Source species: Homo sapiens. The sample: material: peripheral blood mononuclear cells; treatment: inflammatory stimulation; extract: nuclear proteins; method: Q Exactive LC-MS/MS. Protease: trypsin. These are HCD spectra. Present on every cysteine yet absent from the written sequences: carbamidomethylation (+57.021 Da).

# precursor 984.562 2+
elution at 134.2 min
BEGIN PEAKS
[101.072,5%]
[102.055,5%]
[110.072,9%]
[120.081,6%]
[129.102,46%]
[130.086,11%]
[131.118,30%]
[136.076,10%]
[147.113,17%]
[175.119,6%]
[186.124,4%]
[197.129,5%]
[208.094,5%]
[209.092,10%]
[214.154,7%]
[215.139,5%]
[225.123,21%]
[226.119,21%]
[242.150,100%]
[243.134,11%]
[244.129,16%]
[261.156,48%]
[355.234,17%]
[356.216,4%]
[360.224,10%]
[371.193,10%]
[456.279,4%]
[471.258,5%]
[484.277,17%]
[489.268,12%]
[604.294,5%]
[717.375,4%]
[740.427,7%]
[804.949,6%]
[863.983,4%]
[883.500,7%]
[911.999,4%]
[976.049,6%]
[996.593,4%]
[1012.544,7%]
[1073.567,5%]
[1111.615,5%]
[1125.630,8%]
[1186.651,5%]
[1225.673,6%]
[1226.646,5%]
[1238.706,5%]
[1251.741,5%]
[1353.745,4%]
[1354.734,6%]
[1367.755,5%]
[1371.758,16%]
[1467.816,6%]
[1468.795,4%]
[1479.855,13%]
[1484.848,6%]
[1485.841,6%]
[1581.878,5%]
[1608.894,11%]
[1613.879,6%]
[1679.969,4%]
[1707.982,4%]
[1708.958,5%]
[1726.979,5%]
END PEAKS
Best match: LQIEIGKLRAELDEVNK, probability 99%
Mods: none
Chemical formula: C86H150N24O28
Theoretical neutral mass: 1967.1051 Da
Share of listed intensity explained: 75%
Bonds covered: 12 of 16
Protein: Lamin-B2 (LMNB2, Q03252)
Precursor neutral mass: 1967.109 Da
Annotation:
mz,ion
101.072,imm(Q)
102.055,imm(E)
129.102,y1-H2O+
130.086,y1-NH3+
147.113,y1+
186.124,internal GK
214.154,a2+
215.139,internal IE-CO
225.123,b2-NH3+
242.150,b2+
243.134,internal IE
244.129,y2-NH3+
261.156,y2+
355.234,b3+
356.216,internal IEI
360.224,y3+
371.193,internal QIE
456.279,a4+
471.258,y4-H2O+
484.277,b4+
489.268,y4+
604.294,y5+
717.375,y6+
740.427,b13++
804.949,b14++
863.983,y15++
976.049,precursor-NH3++
1073.567,y9+
1186.651,y10+
1251.741,b11+
1353.745,y12-H2O+
1354.734,y12-NH3+
1371.758,y12+
1467.816,y13-NH3+
1479.855,b13+
1484.848,y13+
1485.841,y13+ M+1
1608.894,b14+
1613.879,y14+
1679.969,a15+
1707.982,b15+
1708.958,y15-H2O+
1726.979,y15+